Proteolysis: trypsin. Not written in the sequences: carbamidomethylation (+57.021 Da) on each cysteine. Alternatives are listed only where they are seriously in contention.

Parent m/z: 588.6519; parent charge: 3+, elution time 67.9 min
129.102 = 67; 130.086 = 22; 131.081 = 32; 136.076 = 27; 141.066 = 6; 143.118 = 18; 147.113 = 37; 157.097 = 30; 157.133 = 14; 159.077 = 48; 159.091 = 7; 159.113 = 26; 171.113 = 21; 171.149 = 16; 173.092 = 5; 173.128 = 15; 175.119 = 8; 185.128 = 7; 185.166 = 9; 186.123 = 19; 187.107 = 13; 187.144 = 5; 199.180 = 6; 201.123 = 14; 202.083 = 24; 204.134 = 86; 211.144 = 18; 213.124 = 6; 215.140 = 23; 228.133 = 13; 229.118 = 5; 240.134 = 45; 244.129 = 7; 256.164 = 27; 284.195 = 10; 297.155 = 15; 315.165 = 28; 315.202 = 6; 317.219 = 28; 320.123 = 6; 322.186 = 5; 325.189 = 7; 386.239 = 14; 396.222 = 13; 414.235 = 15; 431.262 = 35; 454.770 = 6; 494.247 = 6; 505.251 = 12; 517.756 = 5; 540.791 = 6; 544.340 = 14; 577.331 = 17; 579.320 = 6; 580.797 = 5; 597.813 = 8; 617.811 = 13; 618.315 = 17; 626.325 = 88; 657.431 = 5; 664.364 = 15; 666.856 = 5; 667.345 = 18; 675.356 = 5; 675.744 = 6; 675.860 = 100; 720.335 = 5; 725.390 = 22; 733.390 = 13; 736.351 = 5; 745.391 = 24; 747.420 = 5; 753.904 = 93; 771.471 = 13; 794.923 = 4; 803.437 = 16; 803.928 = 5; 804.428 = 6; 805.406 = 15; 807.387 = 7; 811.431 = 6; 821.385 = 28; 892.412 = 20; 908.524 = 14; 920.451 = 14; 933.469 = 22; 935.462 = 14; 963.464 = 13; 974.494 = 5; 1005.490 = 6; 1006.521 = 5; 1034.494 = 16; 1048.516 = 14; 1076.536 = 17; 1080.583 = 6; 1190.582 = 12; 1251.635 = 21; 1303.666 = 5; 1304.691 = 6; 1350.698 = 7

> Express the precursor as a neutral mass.
Result 1762.934 Da; calc: (m/z − 1.00728) × 3.

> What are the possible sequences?
ASVGVVGNGDHNLINIGK (very high, 99%)

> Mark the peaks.
129.102 → y1-H2O
130.086 → y1-NH3
131.081 → a2
141.066 → b2-H2O
143.118 → internal IG-CO
147.113 → y1
157.097 → internal VG
159.077 → b2
159.113 → y3 2+
171.113 → internal IG
186.123 → y2-H2O
187.107 → y2-NH3
204.134 → y2
228.133 → internal NL
240.134 → b3-H2O
244.129 → internal SVG
256.164 → internal VGV
297.155 → b4-H2O
315.165 → b4
317.219 → y3
386.239 → y7 2+
396.222 → b5-H2O
414.235 → b5
431.262 → y4
454.770 → y8 2+
540.791 → y10 2+
544.340 → y5
597.813 → y11 2+
617.811 → y12-NH3 2+
618.315 → y12-NH3 2+ isotope
626.325 → y12 2+
657.431 → y6
666.856 → y13-H2O 2+
667.345 → b14 2+
675.860 → y13 2+
725.390 → y14 2+
745.391 → y15-NH3 2+
753.904 → y15 2+
771.471 → y7
794.923 → y16-NH3 2+
803.437 → y16 2+
908.524 → y8
1006.521 → y9-NH3
1080.583 → y10
1251.635 → y12
1350.698 → y13